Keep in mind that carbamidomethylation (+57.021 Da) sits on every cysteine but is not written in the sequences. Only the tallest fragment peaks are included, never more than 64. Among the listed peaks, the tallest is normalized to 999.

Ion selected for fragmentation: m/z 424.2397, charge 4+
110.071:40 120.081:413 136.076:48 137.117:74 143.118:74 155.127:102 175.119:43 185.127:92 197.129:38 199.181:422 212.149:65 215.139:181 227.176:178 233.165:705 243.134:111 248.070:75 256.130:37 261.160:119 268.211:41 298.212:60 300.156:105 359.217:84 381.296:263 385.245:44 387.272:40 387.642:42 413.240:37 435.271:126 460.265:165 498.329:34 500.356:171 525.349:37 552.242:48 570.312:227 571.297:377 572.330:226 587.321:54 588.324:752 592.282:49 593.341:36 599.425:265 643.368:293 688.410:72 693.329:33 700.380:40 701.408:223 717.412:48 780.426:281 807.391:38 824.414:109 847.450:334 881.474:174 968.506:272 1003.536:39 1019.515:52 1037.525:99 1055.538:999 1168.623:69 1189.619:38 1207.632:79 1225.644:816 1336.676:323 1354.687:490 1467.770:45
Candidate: LLLEGISSTHAHHLR(+10) 0.99
PTMs: a heavy SILAC label on R15; Chemical formula: C68[13C]6H122N20[15N]4O21; Monoisotopic mass: 1692.9299 Da; Share of listed intensity explained: 50%; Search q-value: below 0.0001; Taxon: Homo sapiens
Peak annotations:
110.071 40 Imm-H
120.081 413 ?
136.076 48 ?
137.117 74 ?
143.118 74 ?
155.127 102 ?
175.119 43 ?
185.127 92 y1
197.129 38 ?
199.181 422 a2
212.149 65 ?
215.139 181 internal-LE-CO
227.176 178 b2
233.165 705 ?
243.134 111 internal-LE
248.070 75 ?
256.130 37 ?
261.160 119 ?
268.211 41 ?
298.212 60 y2
300.156 105 internal-LEG
359.217 84 ?
381.296 263 ?
385.245 44 ?
387.272 40 ?
387.642 42 ?
413.240 37 internal-LLEG
435.271 126 y3
460.265 165 ?
498.329 34 ?
500.356 171 ?
525.349 37 ?
552.242 48 ?
570.312 227 ?
571.297 377 ?
572.330 226 y4
587.321 54 ?
588.324 752 ?
592.282 49 ?
593.341 36 ?
599.425 265 ?
643.368 293 y5
688.410 72 ?
693.329 33 ?
700.380 40 ?
701.408 223 ?
717.412 48 ?
780.426 281 y6
807.391 38 ?
824.414 109 ?
847.450 334 ?
881.474 174 y7
968.506 272 y8
1003.536 39 ?
1019.515 52 ?
1037.525 99 y9-H2O
1055.538 999 y9
1168.623 69 y10
1189.619 38 ?
1207.632 79 y11-H2O
1225.644 816 y11
1336.676 323 y12-H2O
1354.687 490 y12
1467.770 45 y13

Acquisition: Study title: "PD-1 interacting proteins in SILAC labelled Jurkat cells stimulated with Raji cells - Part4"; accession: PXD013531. Sample species: Homo sapiens. The sample: strain: Jurkat T cells with heavy-labelled Raji B cells; material: PD-1-OST affinity-purified complexes from cell lysate; extract: Strep-Tactin affinity purification. Digestion protease: trypsin. Instrument: Orbitrap Fusion Lumos. Note that fragments of known charge are reported as if singly charged.